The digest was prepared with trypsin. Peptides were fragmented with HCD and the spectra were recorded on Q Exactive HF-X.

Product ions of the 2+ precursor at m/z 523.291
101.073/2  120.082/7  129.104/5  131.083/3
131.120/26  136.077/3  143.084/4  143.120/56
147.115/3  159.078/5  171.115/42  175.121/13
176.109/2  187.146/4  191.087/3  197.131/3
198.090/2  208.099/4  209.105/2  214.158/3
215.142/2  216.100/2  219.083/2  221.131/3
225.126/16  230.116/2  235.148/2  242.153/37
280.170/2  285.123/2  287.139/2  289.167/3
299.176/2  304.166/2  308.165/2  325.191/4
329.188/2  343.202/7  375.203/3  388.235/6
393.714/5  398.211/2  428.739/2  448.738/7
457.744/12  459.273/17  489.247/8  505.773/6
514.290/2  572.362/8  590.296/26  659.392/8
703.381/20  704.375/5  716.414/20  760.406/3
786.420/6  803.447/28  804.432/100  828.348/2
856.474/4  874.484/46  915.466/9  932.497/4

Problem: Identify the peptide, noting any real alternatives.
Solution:
1. LQTLTNAER, probability 0.99

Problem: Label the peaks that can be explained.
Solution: y1+ = 175.12, y2+ = 304.17, y3+ = 375.20, y4+ = 489.25, y5+ = 590.30, y6+ = 703.38, y7+ = 804.43, y8+ = 932.50, b2+ = 242.15, b3+ = 343.20, y2-NH3+ = 287.14, y7-H2O+ = 786.42, y7-H2O++ = 393.71, y8-NH3+ = 915.47, y8-H2O++ = 457.74, b2-NH3+ = 225.13, b3-H2O+ = 325.19, a2+ = 214.16, parent-H2O++ = 514.29, internal TL-CO = 187.15, internal TL-H2O = 197.13, internal TN-H2O = 198.09, internal TL = 215.14, internal TN = 216.10, internal QT = 230.12, internal LTN = 329.19, imm(Q) = 101.07

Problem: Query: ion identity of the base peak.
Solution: m/z 804.432 is assigned as y7+, that is, the last 7 residues (TLTNAER), charge 1+.

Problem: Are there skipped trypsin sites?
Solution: Zero.

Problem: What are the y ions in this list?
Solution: y1, y2, y3, y4, y5, y6, y7 and y8.

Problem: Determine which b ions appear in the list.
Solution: b2 and b3.